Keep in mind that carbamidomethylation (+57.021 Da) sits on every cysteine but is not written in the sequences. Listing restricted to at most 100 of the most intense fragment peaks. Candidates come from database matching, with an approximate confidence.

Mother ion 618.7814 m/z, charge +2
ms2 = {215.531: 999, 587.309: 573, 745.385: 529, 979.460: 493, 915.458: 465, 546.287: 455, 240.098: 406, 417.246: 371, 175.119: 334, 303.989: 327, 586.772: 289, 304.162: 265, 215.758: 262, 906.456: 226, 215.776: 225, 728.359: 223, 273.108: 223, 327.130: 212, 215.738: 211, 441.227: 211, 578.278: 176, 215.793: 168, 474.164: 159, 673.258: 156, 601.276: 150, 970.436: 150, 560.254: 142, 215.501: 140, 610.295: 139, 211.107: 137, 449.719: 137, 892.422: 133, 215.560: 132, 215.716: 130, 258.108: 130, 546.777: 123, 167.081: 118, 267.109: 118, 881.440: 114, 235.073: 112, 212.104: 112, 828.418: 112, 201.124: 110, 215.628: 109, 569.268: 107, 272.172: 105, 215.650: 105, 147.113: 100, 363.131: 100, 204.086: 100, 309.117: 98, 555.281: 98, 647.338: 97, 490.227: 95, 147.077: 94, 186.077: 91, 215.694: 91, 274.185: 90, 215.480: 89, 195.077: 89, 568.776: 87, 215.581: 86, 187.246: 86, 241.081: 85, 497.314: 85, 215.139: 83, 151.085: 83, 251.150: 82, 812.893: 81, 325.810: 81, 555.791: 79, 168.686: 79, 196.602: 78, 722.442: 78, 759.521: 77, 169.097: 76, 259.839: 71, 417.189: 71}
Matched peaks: 175.119 y1+, 240.098 b2-H2O+, 241.081 b2-NH3+, 258.108 b2+, 304.162 y2+, 327.130 b3-H2O+, 363.131 internal-QSM(ox), 417.246 y3+, 474.164 b4-H2O+, 490.227 y8++, 546.287 y4+, 673.258 b6-H2O+, 728.359 y6-NH3+, 745.385 y6+, 828.418 y7-CH4SO+, 892.422 y7+, 915.458 y8-CH4SO+, 979.460 y8+
Peptide matches:
- EQSM(ox)QAELER: 0.99
Mods: oxidation on M4 | Monoisotopic mass: 1235.5452 Da | Precursor error: +2.4 ppm | Cleavages seen: 7 of 9 | Protein match: Scaffold attachment factor B (SAFB, A0AAF6DM79) | Location: 687-696

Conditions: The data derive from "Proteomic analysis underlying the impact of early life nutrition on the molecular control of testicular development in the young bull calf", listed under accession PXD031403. Organism: Bos taurus. The proteins had been digested by trypsin. Acquired on Q Exactive with HCD.